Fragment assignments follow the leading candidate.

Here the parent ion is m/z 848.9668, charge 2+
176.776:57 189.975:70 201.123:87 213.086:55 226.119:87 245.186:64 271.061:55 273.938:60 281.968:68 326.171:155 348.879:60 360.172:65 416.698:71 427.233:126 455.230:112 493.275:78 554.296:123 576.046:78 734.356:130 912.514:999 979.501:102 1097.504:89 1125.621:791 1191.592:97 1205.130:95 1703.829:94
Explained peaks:
m/z 912.51: y8
m/z 1125.62: y11
m/z 326.17: b3
m/z 455.23: b4-18
m/z 554.30: b5-18
m/z 201.12: internal SL
Best candidate: EPVFVGGVPESLLTPR (prob. 0.60)
Precursor neutral mass: 1695.919 Da

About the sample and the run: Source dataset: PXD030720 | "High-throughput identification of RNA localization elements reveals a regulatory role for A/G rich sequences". The biological material was derived from Mus musculus. Recorded for this sample: material: RNA pull-down eluate from differentiated neuronal cell lysate; extract: desthiobiotinylated RNA affinity purification. Proteins were digested with trypsin. Instrument = Q Exactive HF. Processing: isotope clusters collapsed and converted to charge 1; other peaks left as measured.